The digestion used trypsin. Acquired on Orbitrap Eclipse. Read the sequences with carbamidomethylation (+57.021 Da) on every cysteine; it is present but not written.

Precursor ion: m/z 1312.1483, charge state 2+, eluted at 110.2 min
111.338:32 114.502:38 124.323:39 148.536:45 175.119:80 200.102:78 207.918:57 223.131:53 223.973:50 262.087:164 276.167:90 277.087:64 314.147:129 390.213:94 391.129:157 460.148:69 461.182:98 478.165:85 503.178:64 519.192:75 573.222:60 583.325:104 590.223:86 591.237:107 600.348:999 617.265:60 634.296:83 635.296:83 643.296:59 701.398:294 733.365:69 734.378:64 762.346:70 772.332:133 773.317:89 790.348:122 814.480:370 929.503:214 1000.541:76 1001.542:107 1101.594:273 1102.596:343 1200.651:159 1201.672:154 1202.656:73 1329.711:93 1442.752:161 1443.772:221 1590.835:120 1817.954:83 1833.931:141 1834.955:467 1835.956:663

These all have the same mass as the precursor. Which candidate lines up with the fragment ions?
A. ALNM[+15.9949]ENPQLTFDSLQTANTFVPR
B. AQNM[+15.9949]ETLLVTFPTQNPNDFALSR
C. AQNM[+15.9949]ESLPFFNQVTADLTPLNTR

C
b and y ions that find a matching peak: 1 for A, 5 for B and 17 for C.

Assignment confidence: almost certain, 99%
Identified fragments: 175.119: y1, 200.102: b2, 262.087: int. NM[+15.9949], 276.167: y2, 277.087: int. M[+15.9949]E, 314.147: b3, 390.213: y3, 391.129: int. NM[+15.9949]E, 461.182: b4, 478.165: int. NM[+15.9949]ES, 583.325: y5-NH3, 590.223: b5, 600.348: y5, 634.296: int. PFFNQ, 701.398: y6, 733.365: int. PFFNQV, 762.346: a7, 772.332: b7-H2O, 773.317: b7-NH3, 790.348: b7, 814.480: y7, 929.503: y8, 1000.541: y9, 1101.594: y10, 1102.596: y10 M+1, 1200.651: y11, 1442.752: y13, 1833.931: y16